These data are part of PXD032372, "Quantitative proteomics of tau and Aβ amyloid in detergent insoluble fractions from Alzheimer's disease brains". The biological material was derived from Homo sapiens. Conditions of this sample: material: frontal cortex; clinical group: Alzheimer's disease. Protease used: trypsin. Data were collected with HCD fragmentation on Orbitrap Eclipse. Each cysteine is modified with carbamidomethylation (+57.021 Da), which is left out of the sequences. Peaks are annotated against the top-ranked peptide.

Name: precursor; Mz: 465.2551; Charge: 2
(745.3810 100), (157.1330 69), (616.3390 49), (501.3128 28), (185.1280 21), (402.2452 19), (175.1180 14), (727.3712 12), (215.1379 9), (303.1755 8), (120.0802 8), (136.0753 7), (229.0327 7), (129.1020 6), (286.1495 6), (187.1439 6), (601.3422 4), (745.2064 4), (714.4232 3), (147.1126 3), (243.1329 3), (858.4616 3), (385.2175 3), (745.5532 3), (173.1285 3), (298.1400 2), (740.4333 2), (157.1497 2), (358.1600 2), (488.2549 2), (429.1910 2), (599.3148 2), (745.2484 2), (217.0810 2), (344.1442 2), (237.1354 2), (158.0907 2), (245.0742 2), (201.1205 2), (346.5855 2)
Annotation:
m/z 175.12: y1 +R
m/z 303.18: y2 +Q
m/z 402.25: y3 +V
m/z 501.31: y4 +V
m/z 616.34: y5 +D
m/z 745.38: y6 +E
m/z 858.46: y7 +L
m/z 185.13: b2 +AL
m/z 429.19: b4 +ED
m/z 158.09: y1-NH3
m/z 286.15: y2-NH3
m/z 385.22: y3-NH3
m/z 599.31: y5-NH3
m/z 727.37: y6-H2O
m/z 157.13: a2
m/z 215.14: int LE-CO
m/z 217.08: int ED-CO
m/z 243.13: int LE
m/z 245.07: int ED
m/z 344.14: int EDV
m/z 358.16: int LED
Shortlist:
1. ALEDVVQR: 0.99
Matched intensity: 84% | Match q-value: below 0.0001 | Organism: Homo sapiens | Observed mass: 928.496 Da